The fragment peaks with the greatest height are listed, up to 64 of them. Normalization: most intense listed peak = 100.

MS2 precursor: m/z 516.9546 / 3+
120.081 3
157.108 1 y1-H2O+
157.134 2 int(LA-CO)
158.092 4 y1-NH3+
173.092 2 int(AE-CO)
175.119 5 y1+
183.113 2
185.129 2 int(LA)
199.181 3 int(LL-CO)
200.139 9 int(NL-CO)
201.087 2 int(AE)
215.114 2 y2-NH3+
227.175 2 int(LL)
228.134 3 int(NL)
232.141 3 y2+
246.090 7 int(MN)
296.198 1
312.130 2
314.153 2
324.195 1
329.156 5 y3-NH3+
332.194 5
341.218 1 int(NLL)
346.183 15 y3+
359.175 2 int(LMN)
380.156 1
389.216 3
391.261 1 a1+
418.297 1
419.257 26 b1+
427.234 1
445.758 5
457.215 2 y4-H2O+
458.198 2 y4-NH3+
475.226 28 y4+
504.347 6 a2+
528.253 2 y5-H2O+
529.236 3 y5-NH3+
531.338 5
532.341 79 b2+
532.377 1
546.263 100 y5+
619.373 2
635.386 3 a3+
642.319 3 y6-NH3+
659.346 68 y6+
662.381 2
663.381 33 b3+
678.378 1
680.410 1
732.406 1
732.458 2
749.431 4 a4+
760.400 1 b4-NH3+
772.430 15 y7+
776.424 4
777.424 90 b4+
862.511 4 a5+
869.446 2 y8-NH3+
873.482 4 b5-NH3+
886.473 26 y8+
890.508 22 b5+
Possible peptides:
1. [+304.2071]-NLMNLLAENGR [99%]
Modifications: a TMTpro tag on the N-terminus; Molecular formula: C59[13C]7H114N18[15N]2O20S; Calculated mass: 1547.8415 Da; Precursor error: +0.3 ppm; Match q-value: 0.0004; Protein: ATP synthase peripheral stalk subunit OSCP, mitochondrial (Atp5po, Q9DB20); Protein's organism: Mus musculus; Precursor neutral mass: 1547.842 Da

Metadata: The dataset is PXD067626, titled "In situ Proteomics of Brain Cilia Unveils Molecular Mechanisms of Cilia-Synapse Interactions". Sample species: Mus musculus. Conditions of this sample: extract: streptavidin-enriched biotinylated proteins; fraction: fraction 9. Enzyme: trypsin. For these spectra the fragmentation method was HCD.